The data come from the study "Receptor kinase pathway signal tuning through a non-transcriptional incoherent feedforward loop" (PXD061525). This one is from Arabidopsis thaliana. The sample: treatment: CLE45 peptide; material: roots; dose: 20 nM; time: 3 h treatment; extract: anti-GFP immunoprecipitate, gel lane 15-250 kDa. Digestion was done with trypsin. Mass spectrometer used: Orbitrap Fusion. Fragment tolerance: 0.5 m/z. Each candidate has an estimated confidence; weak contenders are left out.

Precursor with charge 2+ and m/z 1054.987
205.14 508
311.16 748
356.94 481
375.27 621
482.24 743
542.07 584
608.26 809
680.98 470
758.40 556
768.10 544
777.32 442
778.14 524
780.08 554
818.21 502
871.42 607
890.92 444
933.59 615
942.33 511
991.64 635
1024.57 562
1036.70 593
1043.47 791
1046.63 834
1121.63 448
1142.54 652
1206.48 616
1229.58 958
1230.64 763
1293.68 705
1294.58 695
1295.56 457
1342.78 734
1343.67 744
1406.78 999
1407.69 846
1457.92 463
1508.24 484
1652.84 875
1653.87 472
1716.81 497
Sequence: M(ox)GSTPNVISYTALM(ox)ESYGR [secure, 99%]
Modifications: oxidation on M1 and oxidation on M14
Molecular formula: C89H141N23O32S2
Matched intensity: 35%
Bond coverage: 10 of 18
Order not fixed by the main ion series: M1-G2, S3-T4, P5-V7, M14-E15, S16-R19
Identified fragments: b2 205.14 | b4-H2O 375.27 | y4 482.24 | y6 758.40 | y7 871.42 | y8 942.33 | y9 1043.47 | y10 1206.48 | y11 1293.68 | y11 iso1 1294.58 | y12 1406.78 | y12 iso1 1407.69 | y15 1716.81